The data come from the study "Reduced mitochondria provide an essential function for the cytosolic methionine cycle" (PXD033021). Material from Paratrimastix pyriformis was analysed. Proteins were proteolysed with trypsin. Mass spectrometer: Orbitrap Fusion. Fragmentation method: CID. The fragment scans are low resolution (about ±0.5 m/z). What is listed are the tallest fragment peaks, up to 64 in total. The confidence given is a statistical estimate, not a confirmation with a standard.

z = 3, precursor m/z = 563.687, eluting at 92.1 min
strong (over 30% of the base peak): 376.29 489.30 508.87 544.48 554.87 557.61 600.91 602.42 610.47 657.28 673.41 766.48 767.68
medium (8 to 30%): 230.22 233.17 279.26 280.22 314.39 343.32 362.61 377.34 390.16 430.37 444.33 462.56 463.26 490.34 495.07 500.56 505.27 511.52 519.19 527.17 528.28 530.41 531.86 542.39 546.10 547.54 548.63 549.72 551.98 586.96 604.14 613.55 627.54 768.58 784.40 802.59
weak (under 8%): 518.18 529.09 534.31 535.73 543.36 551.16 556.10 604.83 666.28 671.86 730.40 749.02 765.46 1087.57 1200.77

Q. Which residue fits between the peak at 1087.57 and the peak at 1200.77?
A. The residue matching the gap of 113.20 is leucine or isoleucine (L/I), residue mass 113.08.

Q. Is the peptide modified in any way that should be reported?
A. Yes, the peptide bears a TMT 6/10/11-plex tag on the N-terminus and a TMT 6/10/11-plex tag on K10.

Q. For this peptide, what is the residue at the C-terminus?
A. Lysine, i.e. K.

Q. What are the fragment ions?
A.
m/z 314.39: b3²⁺
m/z 376.29: y1
m/z 377.34: y1 isotope
m/z 444.33: b5²⁺
m/z 489.30: y2
m/z 490.34: y2 isotope
m/z 508.87: b6²⁺
m/z 531.86: y7²⁺
m/z 544.48: b7²⁺
m/z 557.61: p-H2O³⁺
m/z 586.96: y8-H2O²⁺
m/z 600.91: b8²⁺
m/z 602.42: y3
m/z 610.47: b3-NH3
m/z 627.54: b3
m/z 657.28: b9²⁺
m/z 673.41: y4
m/z 802.59: y5
m/z 1087.57: b7
m/z 1200.77: b8

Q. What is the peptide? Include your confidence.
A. [TMT6plex]-RLQPYEALLK[TMT6plex] (prob. 99%)

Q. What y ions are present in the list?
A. y1, y2, y3, y4, y5 and y7.

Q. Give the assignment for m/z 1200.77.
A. m/z 1200.77 corresponds to b8, i.e. the first 8 residues (RLQPYEAL), charge 1+.